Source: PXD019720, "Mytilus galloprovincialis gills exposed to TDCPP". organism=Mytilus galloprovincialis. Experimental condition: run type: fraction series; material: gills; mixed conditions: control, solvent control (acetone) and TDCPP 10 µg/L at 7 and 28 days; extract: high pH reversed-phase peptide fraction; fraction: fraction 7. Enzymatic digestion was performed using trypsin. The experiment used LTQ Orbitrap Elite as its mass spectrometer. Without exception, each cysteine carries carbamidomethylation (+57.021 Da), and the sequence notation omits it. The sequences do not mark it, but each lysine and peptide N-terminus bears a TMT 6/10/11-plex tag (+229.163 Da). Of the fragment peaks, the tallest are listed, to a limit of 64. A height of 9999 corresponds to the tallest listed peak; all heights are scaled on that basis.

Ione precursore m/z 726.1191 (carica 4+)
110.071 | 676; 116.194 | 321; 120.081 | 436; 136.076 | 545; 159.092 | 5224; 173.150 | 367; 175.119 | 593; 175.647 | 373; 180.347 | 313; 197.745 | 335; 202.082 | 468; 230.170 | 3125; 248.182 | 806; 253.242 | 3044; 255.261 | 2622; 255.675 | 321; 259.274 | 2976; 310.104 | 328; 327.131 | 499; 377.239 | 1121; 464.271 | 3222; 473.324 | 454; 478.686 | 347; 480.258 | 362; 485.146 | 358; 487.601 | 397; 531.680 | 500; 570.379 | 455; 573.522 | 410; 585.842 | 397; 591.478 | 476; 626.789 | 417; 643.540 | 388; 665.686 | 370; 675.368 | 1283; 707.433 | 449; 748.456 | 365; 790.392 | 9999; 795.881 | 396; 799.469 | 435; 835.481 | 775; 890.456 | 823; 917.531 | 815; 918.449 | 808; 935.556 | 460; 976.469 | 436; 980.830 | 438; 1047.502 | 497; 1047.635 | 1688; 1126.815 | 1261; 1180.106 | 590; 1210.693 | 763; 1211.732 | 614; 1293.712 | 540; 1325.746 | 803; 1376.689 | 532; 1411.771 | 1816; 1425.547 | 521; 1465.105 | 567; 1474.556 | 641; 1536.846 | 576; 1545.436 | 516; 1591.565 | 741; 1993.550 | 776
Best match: FSPNDWANSNQSNYLVSDKTR, probability 0.99
Mods: only the fixed ones
Elemental formula: C121[13C]8H195N33[15N]2O41
Bonds covered: 12 of 20
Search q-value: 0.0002
From protein: Tektin (MGAL_10B026084, A0A8B6GHQ1)
Observed mass: 2900.447 Da
Fragment annotation: imm. F (120.08), imm. Y (136.08), imm. W (159.09), y1 (175.12), internal NS (202.08), cleaved tag (230.17), internal PND (327.13), b1 (377.24), b2 (464.27), b4 (675.37), y4 (748.46), b5 (790.39), y5 (835.48), y6-NH3 (917.53), b6 (976.47), b7 (1047.50), y7 (1047.64), y8 (1210.69), y10 (1411.77)